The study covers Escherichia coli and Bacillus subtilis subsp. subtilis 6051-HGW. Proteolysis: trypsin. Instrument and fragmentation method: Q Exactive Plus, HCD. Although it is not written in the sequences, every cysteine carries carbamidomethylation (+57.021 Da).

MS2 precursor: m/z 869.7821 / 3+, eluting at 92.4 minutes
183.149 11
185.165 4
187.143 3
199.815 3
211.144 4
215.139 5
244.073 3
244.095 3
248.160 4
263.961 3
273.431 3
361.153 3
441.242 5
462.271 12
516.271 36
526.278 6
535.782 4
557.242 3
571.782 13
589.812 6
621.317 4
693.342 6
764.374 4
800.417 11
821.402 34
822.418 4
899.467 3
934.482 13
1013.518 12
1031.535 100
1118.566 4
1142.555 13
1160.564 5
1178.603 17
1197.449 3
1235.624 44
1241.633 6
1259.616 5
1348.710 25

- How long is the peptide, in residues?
  Residues: 25.

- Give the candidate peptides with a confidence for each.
  ELKGTGVDVCTVIGFPLGANTTETK
Chance of being right: 99%

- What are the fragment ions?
  248.160 -> y(2); 693.342 -> y(6); 764.374 -> y(7); 821.402 -> y(8); 934.482 -> y(9); 1031.535 -> y(10); 516.271 -> y(10)²⁺; 1178.603 -> y(11); 589.812 -> y(11)²⁺; 1235.624 -> y(12); 1348.710 -> y(13); 800.417 -> b(8); 899.467 -> b(9); 1160.564 -> b(11); 1259.616 -> b(12); 1013.518 -> y(10)-H2O; 441.242 -> b(9)-H2O²⁺; 1142.555 -> b(11)-H2O; 571.782 -> b(11)-H2O²⁺; 1241.633 -> b(12)-H2O; 621.317 -> b(12)-H2O²⁺; 215.139 -> a(2); 183.149 -> internal PL-CO; 211.144 -> internal PL; 361.153 -> internal VCT

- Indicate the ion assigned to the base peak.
  Assignment for m/z 1031.535: y(10), i.e. the last 10 residues (PLGANTTETK), charge 1+.

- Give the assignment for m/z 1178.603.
  That peak, m/z 1178.603, is y(11): the last 11 residues (FPLGANTTETK), charge 1+.

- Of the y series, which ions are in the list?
  y2, y6, y7, y8, y9, y10, y11, y12 and y13.